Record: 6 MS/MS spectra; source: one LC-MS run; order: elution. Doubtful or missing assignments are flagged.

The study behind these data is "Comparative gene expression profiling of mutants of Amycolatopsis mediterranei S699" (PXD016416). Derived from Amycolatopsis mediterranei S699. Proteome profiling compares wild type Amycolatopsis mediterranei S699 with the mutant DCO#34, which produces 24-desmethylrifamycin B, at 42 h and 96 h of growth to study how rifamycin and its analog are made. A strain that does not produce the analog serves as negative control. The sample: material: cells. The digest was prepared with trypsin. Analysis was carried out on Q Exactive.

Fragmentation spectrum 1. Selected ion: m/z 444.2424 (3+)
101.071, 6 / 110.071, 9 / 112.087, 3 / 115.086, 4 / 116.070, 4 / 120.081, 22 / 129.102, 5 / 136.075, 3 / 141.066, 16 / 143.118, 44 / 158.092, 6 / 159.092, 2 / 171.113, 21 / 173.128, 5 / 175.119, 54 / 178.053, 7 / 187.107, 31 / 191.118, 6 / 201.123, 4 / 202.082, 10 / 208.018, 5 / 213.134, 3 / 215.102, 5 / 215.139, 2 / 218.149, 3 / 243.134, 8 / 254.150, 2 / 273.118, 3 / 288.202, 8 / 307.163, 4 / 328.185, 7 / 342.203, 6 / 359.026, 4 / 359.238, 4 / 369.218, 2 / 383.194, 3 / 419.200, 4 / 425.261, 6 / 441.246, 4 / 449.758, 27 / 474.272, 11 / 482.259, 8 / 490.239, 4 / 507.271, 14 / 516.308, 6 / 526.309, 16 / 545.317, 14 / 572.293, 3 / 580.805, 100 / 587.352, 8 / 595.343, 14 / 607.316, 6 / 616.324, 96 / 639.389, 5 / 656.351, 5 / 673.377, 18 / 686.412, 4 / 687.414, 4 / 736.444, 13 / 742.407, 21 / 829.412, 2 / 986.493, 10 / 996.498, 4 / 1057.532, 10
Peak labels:
112.09 imm(R-NH3)
120.08 imm(F)
143.12 a2
158.09 y1-NH3
171.11 b2
175.12 y1
215.14 internal EL-CO
243.13 internal EL
273.12 y2-NH3
342.20 internal LLD
419.20 internal FDR
441.25 y7-NH3++
449.76 y7++
490.24 internal AFDR
507.27 y8++
516.31 y4
580.81 y9++
607.32 y10-H2O++
616.32 y10++
742.41 y6
Plausible peptides:
* VAFDRPELLDR: 99%
Error: +1.0 ppm | Bond coverage: 7 of 10 | Protein match: Phosphoenolpyruvate-protein phosphotransferase (RAM_22930, A0A9R0NYL7) | Observed mass: 1329.705 Da | Stretches of unproven order: P6-E7, L8-D10

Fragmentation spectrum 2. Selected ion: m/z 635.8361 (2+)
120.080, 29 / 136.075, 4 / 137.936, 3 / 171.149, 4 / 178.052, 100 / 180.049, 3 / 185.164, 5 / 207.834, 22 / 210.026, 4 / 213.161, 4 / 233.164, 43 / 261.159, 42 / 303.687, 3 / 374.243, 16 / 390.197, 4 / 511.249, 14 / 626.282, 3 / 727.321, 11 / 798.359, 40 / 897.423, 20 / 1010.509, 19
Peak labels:
120.08 imm(F)
136.08 imm(Y)
185.16 internal LV-CO
213.16 internal LV
233.16 a2
261.16 b2
374.24 b3
511.25 y5
727.32 y7
798.36 y8
897.42 y9
1010.51 y10
Plausible peptides:
* FLLVATDGGYSK: 99%
Error: -2.2 ppm | Bond coverage: 5 of 11 | Protein match: DNA gyrase subunit A (gyrA, A0A9R0NQ08) | Observed mass: 1269.658 Da | Stretches of unproven order: F1-L2, T6-D7, G8-K12

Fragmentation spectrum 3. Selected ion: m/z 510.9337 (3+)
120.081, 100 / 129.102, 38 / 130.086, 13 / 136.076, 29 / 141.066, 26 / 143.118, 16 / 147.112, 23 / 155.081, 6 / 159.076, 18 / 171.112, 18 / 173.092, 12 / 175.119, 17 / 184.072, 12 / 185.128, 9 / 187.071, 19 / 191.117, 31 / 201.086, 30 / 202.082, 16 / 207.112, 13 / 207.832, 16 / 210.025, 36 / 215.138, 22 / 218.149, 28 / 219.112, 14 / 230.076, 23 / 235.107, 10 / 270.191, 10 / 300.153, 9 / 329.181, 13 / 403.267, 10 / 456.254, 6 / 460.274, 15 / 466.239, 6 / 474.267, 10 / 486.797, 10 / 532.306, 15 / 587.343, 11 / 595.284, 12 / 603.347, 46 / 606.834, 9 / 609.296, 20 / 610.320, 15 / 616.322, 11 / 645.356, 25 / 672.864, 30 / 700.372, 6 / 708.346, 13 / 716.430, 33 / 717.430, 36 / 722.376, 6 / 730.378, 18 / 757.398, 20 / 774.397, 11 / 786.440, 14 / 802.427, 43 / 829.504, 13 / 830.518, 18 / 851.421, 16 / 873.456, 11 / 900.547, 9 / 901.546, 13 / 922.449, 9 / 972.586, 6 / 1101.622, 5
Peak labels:
120.08 imm(F)
129.10 y1-H2O
130.09 y1-NH3
147.11 y1
159.08 a2
187.07 b2
218.15 y2
300.15 b3
329.18 y3-H2O
456.25 b4
460.27 y4
616.32 y11++
645.36 y6
672.86 y12++
730.38 y13++
757.40 b7
774.40 y7
Plausible peptides:
* ADIRPGFEGQLEAK: 99%
Error: -3.0 ppm | Bond coverage: 9 of 13 | Protein match: Thiamine-binding protein domain-containing protein (RAM_08125, A0A9R0NT23) | Observed mass: 1529.779 Da | Stretches of unproven order: P5-F7, G9-Q10, L11-E12

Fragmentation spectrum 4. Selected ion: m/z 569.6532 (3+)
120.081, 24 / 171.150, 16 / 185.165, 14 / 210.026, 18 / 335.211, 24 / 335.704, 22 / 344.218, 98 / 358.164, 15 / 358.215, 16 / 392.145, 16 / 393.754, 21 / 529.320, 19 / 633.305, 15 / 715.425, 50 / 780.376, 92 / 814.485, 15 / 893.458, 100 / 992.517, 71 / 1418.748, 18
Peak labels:
120.08 imm(F)
358.22 b6++
392.15 internal FDE
529.32 b4
633.31 y5
715.43 b6
780.38 y6
814.49 b7
893.46 y7
992.52 y8
Plausible peptides:
* RKPFSVVLFDEIEK: 90%
Error: -1.5 ppm | Bond coverage: 5 of 13 | Protein match: ATP-dependent Clp protease ATP-binding subunit ClpC (RAM_44790, A0A9R0P745) | Observed mass: 1705.938 Da | Stretches of unproven order: R1-F4, S5-V6, D10-K14

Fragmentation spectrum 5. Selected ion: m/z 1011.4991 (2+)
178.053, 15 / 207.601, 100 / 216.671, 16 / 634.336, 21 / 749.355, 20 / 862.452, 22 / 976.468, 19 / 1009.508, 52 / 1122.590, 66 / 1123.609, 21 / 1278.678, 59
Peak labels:
634.34 y6
749.36 y7
862.45 y8
1009.51 y9
1122.59 y10
1278.68 y12
Plausible peptides:
* EDLEEQGVLFLDTDSALK: 90%
Error: -0.2 ppm | Bond coverage: 6 of 17 | Protein match: Fe-S cluster assembly protein SufB (RAM_14380, A0A9R0U827) | Observed mass: 2020.984 Da | Stretches of unproven order: E1-Q6, G7-V8, T13-K18

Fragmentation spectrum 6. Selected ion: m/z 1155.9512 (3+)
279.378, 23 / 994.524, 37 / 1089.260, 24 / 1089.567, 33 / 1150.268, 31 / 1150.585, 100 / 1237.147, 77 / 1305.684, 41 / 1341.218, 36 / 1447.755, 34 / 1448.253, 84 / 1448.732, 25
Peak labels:
994.52 y19++
1150.27 prec-NH3+++
1150.59 y22-NH3++
1237.15 y24++
1305.68 y25++
1341.22 y26++
1447.76 y29++
1448.25 y29++ isotope
1448.73 y14-NH3
Plausible peptides:
* SLGTNVGGVAHGVLTDRPGVLSGDFFANLLAPGTR: 60%
* other: 40%
Observed mass: 3464.832 Da